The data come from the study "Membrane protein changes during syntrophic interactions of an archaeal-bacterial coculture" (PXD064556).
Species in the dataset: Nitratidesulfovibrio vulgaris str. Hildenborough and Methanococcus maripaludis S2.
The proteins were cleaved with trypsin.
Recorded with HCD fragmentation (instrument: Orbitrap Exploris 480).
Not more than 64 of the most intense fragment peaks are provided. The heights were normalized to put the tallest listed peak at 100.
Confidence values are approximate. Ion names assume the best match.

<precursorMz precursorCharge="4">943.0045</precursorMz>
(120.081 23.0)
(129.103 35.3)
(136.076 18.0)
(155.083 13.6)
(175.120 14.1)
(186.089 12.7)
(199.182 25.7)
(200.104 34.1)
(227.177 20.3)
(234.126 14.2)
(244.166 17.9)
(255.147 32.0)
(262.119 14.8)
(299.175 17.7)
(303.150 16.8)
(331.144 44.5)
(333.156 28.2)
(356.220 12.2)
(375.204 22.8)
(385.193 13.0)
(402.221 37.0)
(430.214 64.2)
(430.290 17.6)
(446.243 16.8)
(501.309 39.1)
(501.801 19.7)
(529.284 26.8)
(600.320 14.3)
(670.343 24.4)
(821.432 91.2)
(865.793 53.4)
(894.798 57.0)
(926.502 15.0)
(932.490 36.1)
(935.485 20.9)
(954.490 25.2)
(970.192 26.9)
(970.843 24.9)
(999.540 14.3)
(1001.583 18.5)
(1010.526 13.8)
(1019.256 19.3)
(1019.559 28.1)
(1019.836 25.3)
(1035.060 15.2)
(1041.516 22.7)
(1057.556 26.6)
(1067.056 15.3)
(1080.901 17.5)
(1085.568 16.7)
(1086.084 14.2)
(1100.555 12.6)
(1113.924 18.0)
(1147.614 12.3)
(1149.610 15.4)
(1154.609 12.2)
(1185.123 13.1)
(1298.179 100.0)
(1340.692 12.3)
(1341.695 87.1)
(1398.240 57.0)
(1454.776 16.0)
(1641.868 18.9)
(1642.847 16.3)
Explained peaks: 120.081 imm F | 175.120 y1+ | 186.089 internal AN | 199.182 internal LL-CO | 200.104 b3+ | 227.177 internal LL | 234.126 internal NF-CO | 262.119 internal NF | 303.150 a4+ | 331.144 b4+ | 333.156 internal ANF | 375.204 internal NFL | 402.221 a5+ | 430.214 b5+ | 430.290 y3+ | 446.243 internal ANFL | 501.309 y8++ | 529.284 b6+ | 600.320 b7+ | 821.432 y14++ | 865.793 y23+++ | 894.798 y24+++ | 932.490 y25+++ | 935.485 y16++ | 970.192 y26+++ | 999.540 y17++ | 1001.583 y8+ | 1035.060 y18++ | 1080.901 y29+++ | 1085.568 y19++ | 1113.924 y30+++ | 1149.610 y20++ | 1185.123 y21++ | 1298.179 y23++ | 1341.695 y24++ | 1398.240 y25++ | 1454.776 y26++ | 1641.868 y14+
Best match: AGAMVVANFLLSPEAQTAKLDPANWGDFPVLDVRR
ID confidence: very strong, 99%
Modifications: none; Elemental formula: C170H266N46O49S; Monoisotopic mass: 3767.9458 Da; Mass error: +11.4 ppm; Matched intensity: 70%; Cleavages seen: 19 of 34; Source protein: Extracellular solute-binding protein, putative (DVU_2779, Q727S6); Protein positions: 376-410